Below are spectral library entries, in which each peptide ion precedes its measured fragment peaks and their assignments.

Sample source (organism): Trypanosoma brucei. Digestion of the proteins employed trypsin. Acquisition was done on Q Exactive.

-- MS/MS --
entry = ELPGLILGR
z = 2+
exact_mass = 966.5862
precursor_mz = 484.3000
(68.999,3.02);(70.066,100.00) imm. P;(72.082,6.53);(84.082,6.29);(86.097,54.15) imm. L/I;
(87.055,5.32);(102.055,7.62) a1;(109.065,4.13);(112.076,3.86);(112.087,3.50) imm. R-17;
(120.081,12.85);(127.087,5.65) int PG-28;(129.066,5.07);(129.102,6.28);(136.076,14.71);
(142.048,3.21);(155.081,45.24) int PG;(157.083,23.01);(159.092,18.40);(170.060,3.99);
(172.108,4.12);(175.119,11.98) y1;(178.052,16.65);(184.040,6.29);(186.932,3.36);
(197.129,7.25);(201.752,3.31);(210.024,4.26);(215.139,47.66) a2;(234.021,58.30);
(236.020,5.73);(239.114,3.68);(243.134,3.56) b2;(254.091,6.15);(261.157,7.34);
(267.121,3.67);(268.164,16.35) int LPG;(272.038,41.41);(276.426,3.46);(345.221,15.56) y3;
(353.254,4.18);(360.220,4.35);(363.234,5.94) y7^2;(363.740,13.29);(364.228,3.61);
(375.458,3.46);(414.635,3.81);(458.311,18.09) y4;(571.395,7.81) y5;(628.409,45.97) y6;
(652.317,4.74);(725.465,33.79) y7;(785.158,3.41);(792.703,3.69);(960.923,4.36)
Certainty: very strong, 98%

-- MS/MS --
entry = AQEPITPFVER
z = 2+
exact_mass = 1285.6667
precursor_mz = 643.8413
(89.071,57.23);(98.097,7.34);(101.553,8.17);(102.055,11.74) imm. E;(112.041,7.21);
(112.050,8.10);(116.016,9.17);(120.081,52.10) imm. F;(129.102,68.36);(133.043,16.65);
(136.062,10.71);(136.076,15.41);(143.117,9.41);(147.112,15.88);(152.057,8.16);
(155.116,13.33);(159.077,8.84);(160.539,9.08);(166.050,17.10);(169.096,9.60);
(171.110,7.90);(175.120,61.47) y1;(178.052,10.03);(183.075,53.22) b2-17;(183.148,43.21);
(200.102,87.84) b2;(200.140,61.62);(245.127,9.11) int PF;(276.047,9.95);(281.337,9.08);
(301.185,16.87);(337.182,9.83);(574.308,8.73);(647.362,76.22) y5;(648.354,12.45);
(704.365,13.15);(748.400,42.70) y6;(853.740,8.30);(861.481,10.86) y7;(958.526,100.00) y8;
(959.551,76.17);(1007.195,9.93);(1087.590,14.82) y9
Certainty: very strong, 99%